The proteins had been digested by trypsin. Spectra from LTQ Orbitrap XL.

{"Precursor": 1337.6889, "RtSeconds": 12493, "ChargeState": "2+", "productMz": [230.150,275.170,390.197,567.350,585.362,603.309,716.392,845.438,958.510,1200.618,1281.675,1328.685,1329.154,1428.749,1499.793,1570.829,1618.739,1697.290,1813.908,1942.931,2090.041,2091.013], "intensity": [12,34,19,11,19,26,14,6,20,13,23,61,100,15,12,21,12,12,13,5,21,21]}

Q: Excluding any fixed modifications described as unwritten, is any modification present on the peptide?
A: None.

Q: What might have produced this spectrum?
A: EITKLFENEAAFSHVLELNVDGAK (0.99)

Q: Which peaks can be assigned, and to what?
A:
prec-NH3++ 1329.15
prec-H2O++ 1328.69
y3 275.17
y6 603.31
y12 1281.68
y19 2090.04
y15 1570.83
y9 958.51
b5 585.36
y4 390.20
y13 1428.75
y7 716.39
b21++ 1200.62
y17 1813.91
TK internal 230.15
y14 1499.79
b5-H2O 567.35
y8 845.44
y18 1942.93

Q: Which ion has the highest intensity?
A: m/z 1329.154, ion prec-NH3++, the whole peptide after loss of ammonia.

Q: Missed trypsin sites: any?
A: Missed after K4; count 1.

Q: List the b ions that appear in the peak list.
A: b5 and b21.

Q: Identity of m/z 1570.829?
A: The peak at m/z 1570.829 comes from y15, that is, the last 15 residues (AAFSHVLELNVDGAK), charge 1+.